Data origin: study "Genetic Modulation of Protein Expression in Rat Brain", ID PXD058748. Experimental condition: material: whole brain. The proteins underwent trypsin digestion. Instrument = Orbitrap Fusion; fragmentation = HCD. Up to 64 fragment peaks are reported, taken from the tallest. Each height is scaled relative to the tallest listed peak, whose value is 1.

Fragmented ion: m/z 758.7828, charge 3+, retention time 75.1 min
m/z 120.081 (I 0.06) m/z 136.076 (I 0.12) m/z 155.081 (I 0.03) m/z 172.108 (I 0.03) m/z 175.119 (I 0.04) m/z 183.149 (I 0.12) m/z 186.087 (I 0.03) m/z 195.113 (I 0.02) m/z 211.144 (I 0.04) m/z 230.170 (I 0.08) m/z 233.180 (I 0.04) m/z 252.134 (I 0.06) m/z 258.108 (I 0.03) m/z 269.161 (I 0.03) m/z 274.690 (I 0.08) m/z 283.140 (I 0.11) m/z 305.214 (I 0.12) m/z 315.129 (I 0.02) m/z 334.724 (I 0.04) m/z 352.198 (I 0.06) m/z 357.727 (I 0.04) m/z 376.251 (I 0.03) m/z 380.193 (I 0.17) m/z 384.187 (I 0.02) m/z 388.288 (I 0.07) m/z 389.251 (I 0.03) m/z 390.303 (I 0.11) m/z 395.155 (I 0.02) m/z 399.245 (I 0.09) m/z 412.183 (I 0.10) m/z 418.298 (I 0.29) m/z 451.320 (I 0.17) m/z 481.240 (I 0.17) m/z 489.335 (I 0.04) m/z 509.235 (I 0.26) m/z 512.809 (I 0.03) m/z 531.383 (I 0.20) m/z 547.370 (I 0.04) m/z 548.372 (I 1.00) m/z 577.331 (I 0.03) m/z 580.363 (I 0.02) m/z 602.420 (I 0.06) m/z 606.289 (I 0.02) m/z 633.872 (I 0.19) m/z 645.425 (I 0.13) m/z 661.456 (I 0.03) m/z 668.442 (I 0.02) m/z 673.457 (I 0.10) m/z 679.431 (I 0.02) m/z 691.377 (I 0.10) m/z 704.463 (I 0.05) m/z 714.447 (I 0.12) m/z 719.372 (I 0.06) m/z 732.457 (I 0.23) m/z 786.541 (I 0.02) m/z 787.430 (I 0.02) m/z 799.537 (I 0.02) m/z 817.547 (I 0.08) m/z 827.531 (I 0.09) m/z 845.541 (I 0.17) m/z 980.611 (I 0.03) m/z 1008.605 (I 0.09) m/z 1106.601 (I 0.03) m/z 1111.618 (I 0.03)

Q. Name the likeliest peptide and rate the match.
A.
1. [+304.2071]-LINSLYPPGQEPIPK[+304.2071] (99%)

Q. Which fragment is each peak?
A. 136.076 -> Y immonium | 155.081 -> int PG | 183.149 -> int PI-CO | 186.087 -> int GQ | 195.113 -> int PP | 211.144 -> int PI | 252.134 -> int PPG | 258.108 -> int QE | 274.690 -> y2^2 | 283.140 -> int PGQ | 305.214 -> cleaved tag | 315.129 -> int GQE | 380.193 -> int PPGQ | 390.303 -> a1 | 412.183 -> int PGQE | 418.298 -> b1 | 451.320 -> y1 | 509.235 -> int PPGQE | 531.383 -> b2 | 548.372 -> y2 | 606.289 -> int PPGQEP | 633.872 -> y9^2 | 645.425 -> b3 | 661.456 -> y3 | 704.463 -> a4 | 714.447 -> b4-H2O | 732.457 -> b4 | 817.547 -> a5 | 827.531 -> b5-H2O | 845.541 -> b5 | 980.611 -> a6 | 1008.605 -> b6

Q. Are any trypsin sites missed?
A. None present.

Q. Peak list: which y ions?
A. y1, y2, y3 and y9.